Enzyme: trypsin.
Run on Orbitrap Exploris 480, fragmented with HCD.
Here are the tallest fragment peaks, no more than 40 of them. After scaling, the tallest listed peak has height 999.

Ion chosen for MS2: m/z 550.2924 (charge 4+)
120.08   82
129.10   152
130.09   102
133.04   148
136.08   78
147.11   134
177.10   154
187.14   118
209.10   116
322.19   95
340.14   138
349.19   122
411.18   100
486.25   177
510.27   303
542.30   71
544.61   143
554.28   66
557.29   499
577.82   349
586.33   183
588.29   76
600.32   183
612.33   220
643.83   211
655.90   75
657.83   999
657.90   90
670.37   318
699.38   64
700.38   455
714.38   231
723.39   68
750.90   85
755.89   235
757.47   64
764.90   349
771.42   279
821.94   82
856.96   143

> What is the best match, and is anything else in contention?
DLRSQVVREAC(cam)ITIAHMAK, secure

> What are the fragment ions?
y1 (147.11), y3 (349.19), y4 (486.25), y5 (557.29), y6 (670.37), y7 (771.42), b6 (699.38), b9^2+ (542.30), b10^2+ (577.82), b11^2+ (657.83), b12^2+ (714.38), b13^2+ (764.90), b13^3+ (510.27), b15^2+ (856.96), y1-18 (129.10), y1-17 (130.09), b13-18^2+ (755.89), AH internal (209.10), IAH internal (322.19), AHM internal (340.14), AHMA internal (411.18), imm(C(cam)) (133.04)

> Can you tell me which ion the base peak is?
For m/z 657.83, the assignment is b11^2+: the first 11 residues (DLRSQVVREAC), charge 2+.

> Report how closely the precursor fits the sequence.
m/z calculated: 550.2938. Resulting error: -2.5 ppm.

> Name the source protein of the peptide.
CLIP-associating protein isoform X1 (LOC113500354, A0A7E5W8E6), residues 407 to 425.